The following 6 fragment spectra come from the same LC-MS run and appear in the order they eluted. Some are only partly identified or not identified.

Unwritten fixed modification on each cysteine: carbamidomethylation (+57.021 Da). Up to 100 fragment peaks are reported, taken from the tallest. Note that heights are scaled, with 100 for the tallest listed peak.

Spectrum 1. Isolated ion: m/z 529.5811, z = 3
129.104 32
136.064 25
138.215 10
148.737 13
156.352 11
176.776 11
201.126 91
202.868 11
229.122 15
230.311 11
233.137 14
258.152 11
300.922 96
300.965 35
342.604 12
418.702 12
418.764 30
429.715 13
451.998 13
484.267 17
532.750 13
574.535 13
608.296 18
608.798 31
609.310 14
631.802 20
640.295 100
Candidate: unassigned

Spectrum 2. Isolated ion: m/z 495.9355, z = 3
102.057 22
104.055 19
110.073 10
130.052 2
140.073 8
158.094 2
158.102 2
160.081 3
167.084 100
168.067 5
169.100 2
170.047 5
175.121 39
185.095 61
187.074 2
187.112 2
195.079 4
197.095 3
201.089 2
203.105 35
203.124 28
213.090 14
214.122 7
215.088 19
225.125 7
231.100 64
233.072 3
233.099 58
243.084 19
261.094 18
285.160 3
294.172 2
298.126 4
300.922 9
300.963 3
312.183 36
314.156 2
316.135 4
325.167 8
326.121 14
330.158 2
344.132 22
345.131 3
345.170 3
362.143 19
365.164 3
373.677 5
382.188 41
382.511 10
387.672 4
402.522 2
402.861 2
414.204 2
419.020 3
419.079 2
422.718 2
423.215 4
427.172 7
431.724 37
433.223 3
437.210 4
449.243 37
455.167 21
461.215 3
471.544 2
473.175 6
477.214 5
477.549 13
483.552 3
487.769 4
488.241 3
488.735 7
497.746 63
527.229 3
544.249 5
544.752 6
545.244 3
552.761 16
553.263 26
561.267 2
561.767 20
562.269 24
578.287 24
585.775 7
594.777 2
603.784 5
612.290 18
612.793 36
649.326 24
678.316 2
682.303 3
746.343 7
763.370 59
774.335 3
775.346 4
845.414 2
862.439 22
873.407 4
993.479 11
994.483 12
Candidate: unidentified

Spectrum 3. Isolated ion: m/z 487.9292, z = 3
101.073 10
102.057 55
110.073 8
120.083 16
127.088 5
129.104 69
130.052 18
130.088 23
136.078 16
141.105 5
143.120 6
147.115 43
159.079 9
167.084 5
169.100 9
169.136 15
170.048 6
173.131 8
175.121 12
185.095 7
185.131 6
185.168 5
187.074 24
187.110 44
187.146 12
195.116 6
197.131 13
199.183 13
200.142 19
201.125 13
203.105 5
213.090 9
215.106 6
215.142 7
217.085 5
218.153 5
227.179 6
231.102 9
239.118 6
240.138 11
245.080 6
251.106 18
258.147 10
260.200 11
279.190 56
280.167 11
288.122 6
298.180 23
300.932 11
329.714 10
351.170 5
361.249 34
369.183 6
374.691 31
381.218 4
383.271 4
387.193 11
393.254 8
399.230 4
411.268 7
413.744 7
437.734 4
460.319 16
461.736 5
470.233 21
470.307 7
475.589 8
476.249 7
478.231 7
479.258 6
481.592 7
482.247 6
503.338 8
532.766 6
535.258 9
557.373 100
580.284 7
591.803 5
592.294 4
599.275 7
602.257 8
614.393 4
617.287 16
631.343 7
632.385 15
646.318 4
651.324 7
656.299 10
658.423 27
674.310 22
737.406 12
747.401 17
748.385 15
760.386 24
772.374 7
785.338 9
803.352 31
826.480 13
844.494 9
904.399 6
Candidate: no peptide assigned

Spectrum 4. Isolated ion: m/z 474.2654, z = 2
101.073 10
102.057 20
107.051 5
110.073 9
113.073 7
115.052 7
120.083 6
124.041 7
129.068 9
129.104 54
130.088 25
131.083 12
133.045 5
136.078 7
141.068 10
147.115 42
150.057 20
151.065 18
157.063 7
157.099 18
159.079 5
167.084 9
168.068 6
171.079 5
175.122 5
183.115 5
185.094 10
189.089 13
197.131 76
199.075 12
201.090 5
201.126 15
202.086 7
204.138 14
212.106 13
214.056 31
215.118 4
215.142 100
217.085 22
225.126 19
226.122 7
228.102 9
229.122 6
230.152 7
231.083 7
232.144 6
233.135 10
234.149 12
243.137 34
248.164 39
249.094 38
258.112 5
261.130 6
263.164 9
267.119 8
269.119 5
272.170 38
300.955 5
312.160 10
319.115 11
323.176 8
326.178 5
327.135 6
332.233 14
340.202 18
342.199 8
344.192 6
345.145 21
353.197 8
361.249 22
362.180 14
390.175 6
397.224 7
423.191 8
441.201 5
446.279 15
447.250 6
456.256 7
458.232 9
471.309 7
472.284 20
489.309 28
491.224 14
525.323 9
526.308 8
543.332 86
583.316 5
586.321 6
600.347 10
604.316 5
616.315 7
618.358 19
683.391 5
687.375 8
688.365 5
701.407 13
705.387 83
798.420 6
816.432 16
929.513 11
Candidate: ELSEQLTK [probable]
Mass error: +20.2 ppm | Source protein: DNA repair protein RecN (recN, A0AAW8RAX9) | Protein's organism: Carnobacterium divergens
Peak labels:
immonium Q 101.073
a1 102.057
y1-H2O 129.104
y1-NH3 130.088
y1 147.115
a2 215.142
b2-H2O 225.126
y2-H2O 230.152
b2 243.137
y2 248.164
b3-H2O 312.160
int. SEQ-H2O 327.135
y6-H2O²⁺ 344.192
int. SEQ 345.145
y6²⁺ 353.197
y3 361.249
b4-H2O 441.201
int. LSEQ 458.232
y4-NH3 472.284
y4 489.309
y5-H2O 600.347
y5 618.358
y6-H2O 687.375
y6-NH3 688.365
y6 705.387
Likely co-fragmented peptide: TM[+15.9949]IELDGTPNKGK, charge 3, m/z 473.92; its peaks: y2 204.138, b2 249.094, y3 332.233, b3 362.180, y4 446.279, b4 491.224, y5 543.332, y7 701.407, y8 816.432, y9 929.513

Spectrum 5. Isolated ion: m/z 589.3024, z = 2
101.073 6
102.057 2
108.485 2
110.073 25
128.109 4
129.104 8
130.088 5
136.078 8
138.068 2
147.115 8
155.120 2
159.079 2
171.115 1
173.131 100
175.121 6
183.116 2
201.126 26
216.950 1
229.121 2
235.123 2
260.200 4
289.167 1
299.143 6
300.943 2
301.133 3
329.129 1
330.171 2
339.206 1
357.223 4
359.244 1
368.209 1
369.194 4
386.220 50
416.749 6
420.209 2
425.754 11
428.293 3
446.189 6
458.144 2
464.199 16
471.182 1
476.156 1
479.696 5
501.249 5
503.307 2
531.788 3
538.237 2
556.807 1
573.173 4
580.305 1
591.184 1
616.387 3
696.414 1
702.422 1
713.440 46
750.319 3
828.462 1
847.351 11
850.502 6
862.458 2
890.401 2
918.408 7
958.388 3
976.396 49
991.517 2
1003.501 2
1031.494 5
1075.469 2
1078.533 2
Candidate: VSECSNIQLK [outside chance]; alternatively VSECSNIQIK [outside chance]
These differ only by I and L, which have the same mass.
Peak labels (best match):
immonium Q 101.073
immonium E 102.057
y1-H2O 129.104
y1-NH3 130.088
y1 147.115
y2 260.200
p-H2O²⁺ 580.305
y6 702.422
y7 862.458
b8 918.408
a9 1003.501
b9 1031.494
y9 1078.533
Likely co-fragmented peptide: YYHPLQVTR, charge 2, m/z 588.82; its peaks: y1 175.121, b3 464.199, y5 616.387, y6 713.440, y7 850.502

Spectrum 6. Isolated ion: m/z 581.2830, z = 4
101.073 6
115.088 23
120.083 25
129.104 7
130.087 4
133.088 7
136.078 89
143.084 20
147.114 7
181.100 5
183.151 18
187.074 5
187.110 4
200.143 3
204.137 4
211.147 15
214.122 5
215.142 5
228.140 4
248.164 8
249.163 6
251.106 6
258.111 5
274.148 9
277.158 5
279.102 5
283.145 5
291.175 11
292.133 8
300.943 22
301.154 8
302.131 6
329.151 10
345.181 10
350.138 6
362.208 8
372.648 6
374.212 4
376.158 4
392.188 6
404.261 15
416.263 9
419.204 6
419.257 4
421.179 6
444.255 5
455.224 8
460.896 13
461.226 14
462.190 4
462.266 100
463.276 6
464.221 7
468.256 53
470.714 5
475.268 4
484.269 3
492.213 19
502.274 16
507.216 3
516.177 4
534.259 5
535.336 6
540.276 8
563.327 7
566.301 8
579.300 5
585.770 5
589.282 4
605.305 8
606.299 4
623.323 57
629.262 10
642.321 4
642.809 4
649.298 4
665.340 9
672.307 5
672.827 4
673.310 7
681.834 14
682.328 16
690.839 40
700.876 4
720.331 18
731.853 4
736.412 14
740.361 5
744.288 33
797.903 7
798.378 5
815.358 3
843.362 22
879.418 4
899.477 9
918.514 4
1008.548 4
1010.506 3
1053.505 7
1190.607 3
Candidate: not identified

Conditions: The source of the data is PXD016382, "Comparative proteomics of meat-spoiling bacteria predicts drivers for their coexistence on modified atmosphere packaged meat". Recorded for this sample: material: bacterial cells; medium: meat simulation medium; time: exponential growth phase. Proteolytic enzyme: trypsin. Acquisition details: instrument Q Exactive HF-X, fragmentation HCD.